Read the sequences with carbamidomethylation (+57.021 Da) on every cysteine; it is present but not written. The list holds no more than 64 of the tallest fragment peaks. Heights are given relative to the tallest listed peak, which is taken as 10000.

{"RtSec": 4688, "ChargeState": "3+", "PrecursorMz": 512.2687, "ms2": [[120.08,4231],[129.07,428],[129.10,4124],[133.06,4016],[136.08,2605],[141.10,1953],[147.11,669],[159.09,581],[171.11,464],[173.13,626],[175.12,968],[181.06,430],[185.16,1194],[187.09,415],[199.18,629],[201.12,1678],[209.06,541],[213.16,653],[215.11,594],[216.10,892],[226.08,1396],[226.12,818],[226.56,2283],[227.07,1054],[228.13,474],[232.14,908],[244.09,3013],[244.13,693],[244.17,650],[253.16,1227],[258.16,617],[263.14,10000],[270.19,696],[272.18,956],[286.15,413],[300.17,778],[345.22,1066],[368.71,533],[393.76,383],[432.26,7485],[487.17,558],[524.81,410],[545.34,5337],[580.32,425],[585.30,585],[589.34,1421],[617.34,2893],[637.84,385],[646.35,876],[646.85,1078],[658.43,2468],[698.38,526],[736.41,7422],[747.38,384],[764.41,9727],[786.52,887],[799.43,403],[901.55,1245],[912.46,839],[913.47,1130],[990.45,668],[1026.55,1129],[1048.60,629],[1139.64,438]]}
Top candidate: DQNEFDKIISLGR (prob. 0.75); or DQNEFDKIISIGR (prob. 0.25)
Observed mass: 1533.784 Da
Labelled peaks, assuming the first: y1 at 175.12, y2 at 232.14, y3 at 345.22, y4 at 432.26, y5 at 545.34, y6 at 658.43, y7 at 786.52, y7(2+) at 393.76, y8 at 901.55, y9(2+) at 524.81, y11(2+) at 646.35, b2 at 244.09, b4 at 487.17, b8 at 990.45, y2-17 at 215.11, y10-18(2+) at 580.32, y11-17(2+) at 637.84, b2-18 at 226.08, b2-17 at 227.07, a2 at 216.10, imm F at 120.08, y11(2+) M+1 at 646.85

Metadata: The biological source of the sample is Fervidobacterium pennivorans DSM 9078. The sample: strain: DSM 9078; genome: CP003260. enzyme=trypsin. Source instrument: Orbitrap Exploris 480.